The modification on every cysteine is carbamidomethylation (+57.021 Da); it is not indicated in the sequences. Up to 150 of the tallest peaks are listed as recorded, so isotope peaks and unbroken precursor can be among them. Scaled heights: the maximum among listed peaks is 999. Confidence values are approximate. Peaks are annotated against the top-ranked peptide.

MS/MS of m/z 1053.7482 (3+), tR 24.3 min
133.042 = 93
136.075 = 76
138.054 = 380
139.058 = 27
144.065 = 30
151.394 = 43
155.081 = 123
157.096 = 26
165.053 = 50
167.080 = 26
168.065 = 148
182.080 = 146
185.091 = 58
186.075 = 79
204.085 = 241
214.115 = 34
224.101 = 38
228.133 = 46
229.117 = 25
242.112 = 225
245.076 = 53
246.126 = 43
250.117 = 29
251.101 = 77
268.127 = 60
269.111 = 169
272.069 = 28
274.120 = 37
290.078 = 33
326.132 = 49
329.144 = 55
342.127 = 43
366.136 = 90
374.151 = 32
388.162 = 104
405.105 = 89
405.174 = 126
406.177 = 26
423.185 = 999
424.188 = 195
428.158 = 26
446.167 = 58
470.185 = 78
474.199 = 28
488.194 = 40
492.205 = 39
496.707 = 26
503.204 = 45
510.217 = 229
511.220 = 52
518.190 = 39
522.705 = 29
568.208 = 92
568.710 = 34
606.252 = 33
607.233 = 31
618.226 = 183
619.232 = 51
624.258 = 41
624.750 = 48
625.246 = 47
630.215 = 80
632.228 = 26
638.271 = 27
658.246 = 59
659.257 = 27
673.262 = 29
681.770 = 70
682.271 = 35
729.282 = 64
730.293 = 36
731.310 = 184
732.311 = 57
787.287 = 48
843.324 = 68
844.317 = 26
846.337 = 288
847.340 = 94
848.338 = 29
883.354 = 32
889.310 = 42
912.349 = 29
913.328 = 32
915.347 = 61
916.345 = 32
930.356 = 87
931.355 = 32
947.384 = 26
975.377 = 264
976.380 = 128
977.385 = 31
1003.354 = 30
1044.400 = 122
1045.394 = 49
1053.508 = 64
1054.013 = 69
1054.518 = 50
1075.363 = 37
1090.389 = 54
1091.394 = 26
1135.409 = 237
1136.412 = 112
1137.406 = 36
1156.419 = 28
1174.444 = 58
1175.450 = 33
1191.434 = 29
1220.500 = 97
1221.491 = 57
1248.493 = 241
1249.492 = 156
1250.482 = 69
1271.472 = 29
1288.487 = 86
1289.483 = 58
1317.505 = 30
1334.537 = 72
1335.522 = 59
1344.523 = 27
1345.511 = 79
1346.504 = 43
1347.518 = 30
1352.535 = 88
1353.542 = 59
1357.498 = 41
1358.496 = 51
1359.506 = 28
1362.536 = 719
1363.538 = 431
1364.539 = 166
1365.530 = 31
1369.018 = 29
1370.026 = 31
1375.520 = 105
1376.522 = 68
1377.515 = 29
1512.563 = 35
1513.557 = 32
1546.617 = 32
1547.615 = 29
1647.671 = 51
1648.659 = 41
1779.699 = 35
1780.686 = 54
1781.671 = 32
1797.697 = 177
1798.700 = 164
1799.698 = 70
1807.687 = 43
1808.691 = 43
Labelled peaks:
ion	m/z
C(cam) immonium	133.042
Y immonium	136.075
int(PG)	155.081
int(PS-CO)	157.096
int(PS-H2O)	167.080
y1	182.080
int(PS)	185.091
int(SPG-H2O)	224.101
int(LN)	228.133
int(DI)	229.117
int(SPG)	242.112
int(ED)	245.076
int(CL-CO)	246.126
y2-H2O	251.101
y2	269.111
int(CE-H2O)	272.069
int(CL)	274.120
int(CE)	290.078
y3	326.132
int(SPGS)	329.144
int(PDE)	342.127
int(CLN)	388.162
int(CED)	405.105
y4-H2O	405.174
y4-H2O M+1	406.177
y4	423.185
y4 M+1	424.188
int(PSTC)	446.167
int(PDEQ)	470.185
b8++	488.194
y5-H2O	492.205
b4	503.204
y5	510.217
y5 M+1	511.220
int(CEDI)	518.190
b9++	568.208
b9++ M+1	568.710
y6-H2O	606.252
y6-NH3	607.233
b5	618.226
b5 M+1	619.232
y6	624.258
b10++	624.750
b10++ M+1	625.246
int(PDEQC)	630.215
int(PSTCPD)	658.246
b11-NH3++	673.262
b11++	681.770
b11++ M+1	682.271
int(PDEQCV)	729.282
b6	731.310
b6 M+1	732.311
b7	846.337
b7 M+1	847.340
b7 M+2	848.338
y8	883.354
a8	947.384
b8	975.377
b8 M+1	976.380
b8 M+2	977.385
b9	1135.409
b9 M+1	1136.412
b9 M+2	1137.406
a10	1220.500
b10	1248.493
b10 M+1	1249.492
a11	1334.537
b11-H2O	1344.523
b11-NH3	1345.511
b11-NH3 M+1	1346.504
b11-NH3 M+2	1347.518
y12	1352.535
y12 M+1	1353.542
b11	1362.536
b11 M+1	1363.538
b11 M+2	1364.539
b23++	1369.018
y13	1512.563
y13 M+1	1513.557
b13	1546.617
b13 M+1	1547.615
b14	1647.671
y16-H2O	1779.699
y16	1797.697
y16 M+1	1798.700
y16 M+2	1799.698
b15	1807.687
b15 M+1	1808.691
Match: GRCEDIDECLNPSTCPDEQCVNSPGSY
Confidence in the match: 99%
Mods: only the fixed ones
Formula: C124H191N37O52S4
Theoretical neutral mass: 3158.2322 Da
Precursor mass error: -3.0 ppm
Matched intensity: 72%
Bonds covered: 18 of 26
Source protein: Latent-transforming growth factor beta-binding protein 1 (LTBP1, Q14766)
Protein positions: 994-1020
Measured neutral mass: 3158.223 Da
Residues whose order the peaks leave open: G1-E4, P12-S13, P16-Q19, C20-V21

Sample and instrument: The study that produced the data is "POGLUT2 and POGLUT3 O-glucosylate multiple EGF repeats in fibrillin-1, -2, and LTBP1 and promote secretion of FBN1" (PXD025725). The sample derives from Homo sapiens. Experimental condition: strain: HEK293T; material: recombinant protein purified from conditioned medium; genotype: wild type; protein: LTBP1. The proteins underwent trypsin digestion. Spectra from Q Exactive, fragmentation method HCD.